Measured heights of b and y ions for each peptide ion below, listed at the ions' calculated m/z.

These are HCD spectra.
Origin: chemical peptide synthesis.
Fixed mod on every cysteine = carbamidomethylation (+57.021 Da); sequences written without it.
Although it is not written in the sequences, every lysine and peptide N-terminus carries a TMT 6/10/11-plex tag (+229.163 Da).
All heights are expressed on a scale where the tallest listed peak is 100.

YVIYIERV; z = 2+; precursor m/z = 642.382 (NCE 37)
1010.576 [21%] <b6> | 891.530 [29%] <y7> | 881.533 [26%] <b5> | 792.461 [37%] <y6> | 768.449 [91%] <b4>
679.377 [16%] <y5> | 605.386 [100%] <b3> | 583.842 [19%] <b7++> | 516.314 [8%] <y4> | 492.302 [57%] <b2>
403.230 [8%] <y3> | 393.234 [71%] <b1> | 274.187 [42%] <y2> | 118.086 [3%] <y1>

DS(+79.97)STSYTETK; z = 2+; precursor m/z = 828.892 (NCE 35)
1312.587 [9%] <y9> | 1180.461 [4%] <b8> | 1145.589 [44%] <y8> | 1058.557 [23%] <y7> | 957.509 [33%] <y6>
870.477 [28%] <y5> | 707.414 [44%] <y4> | 700.275 [4%] <b4> | 606.366 [32%] <y3> | 512.195 [22%] <b2>
477.323 [77%] <y2> | 376.276 [63%] <y1> | 345.197 [100%] <b1>

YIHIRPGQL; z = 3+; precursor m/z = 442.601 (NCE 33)
820.479 [6%] <y7> | 756.461 [3%] <b4> | 683.420 [45%] <y6> | 643.377 [25%] <b3> | 597.851 [77%] <b8++>
570.336 [31%] <y5> | 533.822 [47%] <b7++> | 506.318 [100%] <b2> | 505.311 [6%] <b6++> | 456.784 [34%] <b5++>
414.235 [9%] <y4> | 410.743 [7%] <y7++> | 393.234 [61%] <b1> | 378.734 [4%] <b4++> | 322.192 [39%] <b3++>
132.102 [28%] <y1>